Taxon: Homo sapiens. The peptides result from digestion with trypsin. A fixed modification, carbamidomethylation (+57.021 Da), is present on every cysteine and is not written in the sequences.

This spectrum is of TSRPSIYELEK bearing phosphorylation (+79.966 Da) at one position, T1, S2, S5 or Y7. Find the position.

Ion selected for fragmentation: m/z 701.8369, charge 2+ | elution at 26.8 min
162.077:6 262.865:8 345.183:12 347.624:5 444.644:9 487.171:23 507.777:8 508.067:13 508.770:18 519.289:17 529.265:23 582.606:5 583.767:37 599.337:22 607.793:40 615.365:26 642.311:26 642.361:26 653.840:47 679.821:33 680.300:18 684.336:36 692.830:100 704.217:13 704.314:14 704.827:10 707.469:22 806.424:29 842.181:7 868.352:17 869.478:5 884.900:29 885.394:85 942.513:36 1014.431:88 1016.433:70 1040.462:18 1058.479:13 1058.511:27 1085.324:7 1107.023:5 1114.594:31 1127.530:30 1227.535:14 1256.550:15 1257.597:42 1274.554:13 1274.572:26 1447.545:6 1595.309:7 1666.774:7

So it is Y7: TSRPSIY(+79.97)ELEK. The assignment to Y7 agrees with b5 at 529.265 and b6 at 642.361, while the assignment to S5 does not. A fit to b5 at 529.265, y9++ at 607.793 and b6 at 642.361 is obtained with Y7 and not with S2. For b5 at 529.265, y9++ at 607.793 and b6 at 642.361, Y7 gives a match and placement on T1 gives none.

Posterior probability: 99%
Fragment annotation: b3 (345.18), b5 (529.27), y9++ (607.79), y10-H2O++ (642.31), b6 (642.36), parent-H2O++ (692.83), b7-NH3 (868.35), b7 (885.39), b8 (1014.43), y8-H2O (1040.46), y8 (1058.48), b9 (1127.53), b10 (1256.55)